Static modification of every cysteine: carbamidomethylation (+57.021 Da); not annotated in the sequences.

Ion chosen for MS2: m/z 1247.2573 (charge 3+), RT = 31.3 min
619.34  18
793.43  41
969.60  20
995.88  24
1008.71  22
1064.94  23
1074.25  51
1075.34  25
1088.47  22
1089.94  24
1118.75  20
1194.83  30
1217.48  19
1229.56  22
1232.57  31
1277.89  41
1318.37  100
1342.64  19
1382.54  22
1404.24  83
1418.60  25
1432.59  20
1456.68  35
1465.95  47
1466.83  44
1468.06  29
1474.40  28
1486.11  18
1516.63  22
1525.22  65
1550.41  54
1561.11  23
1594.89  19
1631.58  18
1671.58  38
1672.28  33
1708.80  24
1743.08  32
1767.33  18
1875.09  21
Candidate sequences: {"AAIAAGADGVMIEVHNKPEEALCDGDQAITPDAFDK": "90%"}
Modifications: only the fixed ones | Elemental formula: C159H251N43O57S2 | Monoisotopic mass: 3738.7505 Da | Explained intensity: 39% | Bonds covered: 9 of 35 | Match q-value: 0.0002 | Neutral mass: 3738.750 Da | Order taken from the database: A1-I3, G6-D8, G9-E19, E20-D24, G25-D26, A28-I29, P31-K36
Peaks accounted for: y7 at 793.43, y12 at 1277.89, y28^2 at 1550.41, y31^2 at 1671.58, y33^2 at 1743.08, b19 at 1875.09, b24^2 at 1232.57, b26^2 at 1318.37, b27^2 at 1382.54, b29^2 at 1474.40, b30^2 at 1525.22, y10-NH3 at 1088.47

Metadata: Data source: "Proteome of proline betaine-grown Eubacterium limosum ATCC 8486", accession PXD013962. Species of origin: Eubacterium limosum. Conditions of this sample: strain: ATCC 8486; material: cells; medium: defined medium with 50 mM proline betaine; treatment: growth substrate proline betaine. The peptides come from proteins digested with trypsin. Instrument: Orbitrap Fusion. Fragment m/z values are accurate only to about 0.5.